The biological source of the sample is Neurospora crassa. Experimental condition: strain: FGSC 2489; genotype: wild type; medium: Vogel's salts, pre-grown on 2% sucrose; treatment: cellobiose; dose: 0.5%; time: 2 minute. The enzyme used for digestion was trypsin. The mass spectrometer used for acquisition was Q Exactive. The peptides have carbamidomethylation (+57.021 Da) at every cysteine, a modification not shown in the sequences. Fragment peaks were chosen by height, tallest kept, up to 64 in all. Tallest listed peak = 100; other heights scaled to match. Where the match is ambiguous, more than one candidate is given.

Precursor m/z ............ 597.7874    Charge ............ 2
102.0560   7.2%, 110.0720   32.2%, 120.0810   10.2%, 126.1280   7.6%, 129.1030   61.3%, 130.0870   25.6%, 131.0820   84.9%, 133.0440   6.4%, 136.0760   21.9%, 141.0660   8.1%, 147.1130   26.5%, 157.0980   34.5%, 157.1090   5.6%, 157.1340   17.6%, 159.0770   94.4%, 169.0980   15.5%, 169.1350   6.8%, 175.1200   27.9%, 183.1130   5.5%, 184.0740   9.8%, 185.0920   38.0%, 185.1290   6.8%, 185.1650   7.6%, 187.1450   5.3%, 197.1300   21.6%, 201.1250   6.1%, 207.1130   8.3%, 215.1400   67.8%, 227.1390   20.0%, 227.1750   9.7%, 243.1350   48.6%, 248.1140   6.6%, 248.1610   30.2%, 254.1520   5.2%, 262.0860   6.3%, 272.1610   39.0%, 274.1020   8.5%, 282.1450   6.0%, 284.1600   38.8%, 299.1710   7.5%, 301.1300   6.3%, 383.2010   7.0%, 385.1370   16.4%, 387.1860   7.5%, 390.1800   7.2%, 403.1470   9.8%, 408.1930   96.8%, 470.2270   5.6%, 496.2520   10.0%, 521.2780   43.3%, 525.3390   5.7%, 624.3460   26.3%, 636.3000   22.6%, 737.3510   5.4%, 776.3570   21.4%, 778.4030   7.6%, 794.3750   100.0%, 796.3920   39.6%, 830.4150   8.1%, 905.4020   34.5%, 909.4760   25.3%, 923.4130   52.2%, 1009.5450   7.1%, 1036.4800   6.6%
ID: SALEGTDICTK (0.99)
Elemental formula: C48H83N13O20S
Calculated mass: 1193.5598 Da
Share of listed intensity explained: 64%
Backbone bonds with an ion: 9 of 10
Species: Neurospora crassa
Measured neutral mass: 1193.560 Da
Annotation:
102.0560 imm E
129.1030 y1-H2O
130.0870 y1-NH3
131.0820 a2
133.0440 imm C(cam)
141.0660 b2-H2O
147.1130 y1
157.1340 internal AL-CO
159.0770 b2
185.1290 internal AL
215.1400 internal LE-CO
243.1350 internal LE
248.1610 y2
254.1520 b3-H2O
262.0860 internal CT
272.1610 b3
274.1020 internal GTD
387.1860 internal GTDI
390.1800 y3-H2O
403.1470 internal EGTD
408.1930 y3
521.2780 y4
636.3000 y5
737.3510 y6
776.3570 y7-H2O
794.3750 y7
905.4020 y8-H2O
923.4130 y8